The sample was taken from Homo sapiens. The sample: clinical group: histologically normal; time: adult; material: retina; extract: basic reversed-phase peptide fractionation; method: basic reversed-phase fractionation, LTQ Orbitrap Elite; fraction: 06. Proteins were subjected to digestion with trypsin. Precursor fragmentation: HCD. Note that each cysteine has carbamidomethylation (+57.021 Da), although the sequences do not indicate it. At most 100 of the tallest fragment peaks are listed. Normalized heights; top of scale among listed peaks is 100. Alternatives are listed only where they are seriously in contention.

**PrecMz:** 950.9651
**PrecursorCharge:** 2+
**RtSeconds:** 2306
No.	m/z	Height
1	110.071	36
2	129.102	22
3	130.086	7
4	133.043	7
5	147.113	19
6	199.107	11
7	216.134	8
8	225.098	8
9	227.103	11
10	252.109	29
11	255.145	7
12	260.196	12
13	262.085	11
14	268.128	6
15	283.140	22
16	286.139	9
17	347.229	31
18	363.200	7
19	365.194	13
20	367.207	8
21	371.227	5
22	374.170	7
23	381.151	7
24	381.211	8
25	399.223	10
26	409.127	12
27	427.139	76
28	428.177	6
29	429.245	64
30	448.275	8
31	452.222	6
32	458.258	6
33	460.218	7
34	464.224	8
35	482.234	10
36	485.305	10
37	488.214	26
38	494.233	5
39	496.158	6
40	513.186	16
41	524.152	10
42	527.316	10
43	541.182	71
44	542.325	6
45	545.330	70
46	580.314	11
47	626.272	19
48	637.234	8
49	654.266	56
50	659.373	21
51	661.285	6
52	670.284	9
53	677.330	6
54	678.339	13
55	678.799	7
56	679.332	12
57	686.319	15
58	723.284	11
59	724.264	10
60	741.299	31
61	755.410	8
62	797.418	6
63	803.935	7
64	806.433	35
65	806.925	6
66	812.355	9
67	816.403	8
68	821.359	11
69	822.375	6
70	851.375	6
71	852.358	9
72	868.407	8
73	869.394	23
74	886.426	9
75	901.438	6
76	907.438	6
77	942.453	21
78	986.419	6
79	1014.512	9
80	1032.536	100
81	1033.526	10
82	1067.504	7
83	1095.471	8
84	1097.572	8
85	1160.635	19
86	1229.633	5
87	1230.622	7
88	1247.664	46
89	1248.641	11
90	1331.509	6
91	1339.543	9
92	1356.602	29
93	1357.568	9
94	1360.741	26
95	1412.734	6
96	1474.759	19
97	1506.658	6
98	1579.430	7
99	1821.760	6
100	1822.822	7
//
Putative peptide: CEHNLSKPEFNPTSIK (0.99)
Modifications: only the fixed ones
Matched intensity: 69%
Bonds covered: 12 of 15
Protein: Dynactin subunit 4 (DCTN4, Q9UJW0)
Measured neutral mass: 1899.916 Da
Marked peaks:
110.07	H immonium
129.10	y1-H2O
130.09	y1-NH3
133.04	a1
147.11	y1
199.11	internal PT
216.13	internal SK
227.10	internal PE
252.11	internal HN
260.20	y2
262.09	a2
268.13	internal PTS-H2O
286.14	internal PTS
347.23	y3
365.19	internal HNL
374.17	internal PEF
381.15	internal EHN
399.22	internal PTSI
409.13	b3-H2O
427.14	b3
448.28	y4
452.22	internal HNLS
460.22	internal FNPT
488.21	internal PEFN
494.23	internal EHNL
513.19	a4
524.15	b4-NH3
527.32	y5-H2O
541.18	b4
545.33	y5
626.27	a5
637.23	b5-NH3
654.27	b5
659.37	y6
670.28	b11-NH3 2+
678.80	b11 2+
686.32	internal PEFNPT
723.28	b6-H2O
741.30	b6
797.42	y14-H2O 2+
806.43	y7
851.38	b7-H2O
869.39	b7
942.45	parent-NH3 2+
1032.54	y9
1160.64	y10
1247.66	y11
1356.60	b11
1360.74	y12